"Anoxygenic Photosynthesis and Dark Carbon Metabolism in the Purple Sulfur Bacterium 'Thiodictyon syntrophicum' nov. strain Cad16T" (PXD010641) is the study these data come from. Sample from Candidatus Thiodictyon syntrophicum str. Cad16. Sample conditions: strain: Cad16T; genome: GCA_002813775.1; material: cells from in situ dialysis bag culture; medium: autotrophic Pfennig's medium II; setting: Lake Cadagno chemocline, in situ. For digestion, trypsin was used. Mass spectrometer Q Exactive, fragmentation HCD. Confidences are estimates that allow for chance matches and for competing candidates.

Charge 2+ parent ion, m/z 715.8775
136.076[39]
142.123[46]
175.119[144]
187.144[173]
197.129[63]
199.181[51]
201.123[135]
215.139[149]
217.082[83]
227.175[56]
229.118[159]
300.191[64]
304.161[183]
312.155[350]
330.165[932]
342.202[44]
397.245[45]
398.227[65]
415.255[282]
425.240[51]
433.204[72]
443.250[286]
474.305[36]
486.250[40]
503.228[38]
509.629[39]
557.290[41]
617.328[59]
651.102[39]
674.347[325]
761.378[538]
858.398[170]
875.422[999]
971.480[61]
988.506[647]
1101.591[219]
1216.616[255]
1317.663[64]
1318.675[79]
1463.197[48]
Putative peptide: ITDLLNSGALEER
Match probability: 99%
Elemental formula: C60H103N17O23; Precursor error: -0.6 ppm; Intensity explained: 92%; Bond coverage: 11 of 12; Protein's organism: Candidatus Thiodictyon; Neutral mass: 1429.740 Da
Peaks accounted for: y1 (175.12); y2 (304.16); y3 (433.20); y5 (617.33); y6 (674.35); y7 (761.38); y8 (875.42); y9 (988.51); y10 (1101.59); y11 (1216.62); y12 (1317.66); b2 (215.14); b3 (330.17); b4 (443.25); y8-NH3 (858.40); y9-NH3 (971.48); b2-H2O (197.13); b3-H2O (312.16); b4-H2O (425.24); a2 (187.14); a4 (415.26); internal LL-CO (199.18); internal DL-CO (201.12); internal TD (217.08); internal LL (227.18); internal DL (229.12); internal DLL (342.20); y12 13C (1318.68)